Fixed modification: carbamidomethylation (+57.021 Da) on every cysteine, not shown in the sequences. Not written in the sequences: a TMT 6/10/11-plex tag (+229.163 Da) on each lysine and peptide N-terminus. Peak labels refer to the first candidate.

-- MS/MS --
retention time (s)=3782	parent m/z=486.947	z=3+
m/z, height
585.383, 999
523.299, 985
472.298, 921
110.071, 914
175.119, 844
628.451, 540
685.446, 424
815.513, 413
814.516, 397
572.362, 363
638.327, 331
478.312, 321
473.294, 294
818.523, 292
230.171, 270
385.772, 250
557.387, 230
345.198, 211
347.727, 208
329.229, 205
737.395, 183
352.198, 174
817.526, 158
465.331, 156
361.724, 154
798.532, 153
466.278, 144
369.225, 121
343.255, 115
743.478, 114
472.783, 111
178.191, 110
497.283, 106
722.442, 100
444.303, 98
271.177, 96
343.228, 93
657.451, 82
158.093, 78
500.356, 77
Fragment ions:
175.119,y1 +R
369.225,y3 +PP
466.278,y4 +P
523.299,y5 +G
638.327,y6 +D
737.395,y7 +V
343.255,b1 +L
472.298,b2 +E
585.383,b3 +L
722.442,b4 +H
361.724,b4^2
497.283,b7^2 +VDG
158.093,y1-NH3
352.198,y3-NH3
444.303,a2
557.387,a3
110.071,imm H
230.171,tag ion
Peptide matches:
1. LELHVDGPPPR: 0.99
Modifications: only the fixed ones; Molecular formula: C63[13C]4H108N17[15N]O18; Theoretical neutral mass: 1457.8194 Da; Matched intensity: 57%; Bond coverage: 9 of 10; Organism: Homo sapiens; Precursor neutral mass: 1457.819 Da

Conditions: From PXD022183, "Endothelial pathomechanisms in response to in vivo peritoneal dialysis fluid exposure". Source species: Homo sapiens. The study examines how exposure to conventional glucose-based peritoneal dialysis fluid changes the proteome of peritoneal vascular endothelium. Omental arterioles were micro-dissected from biopsies of children on peritoneal dialysis and of age-matched controls with normal renal function, then compared by TMT multiplexed proteomics; a parallel in vitro endothelial cell model tested dialysis fluid with and without alanyl-glutamine. Enzymatic digestion was performed using trypsin. Acquisition: HCD on Q Exactive.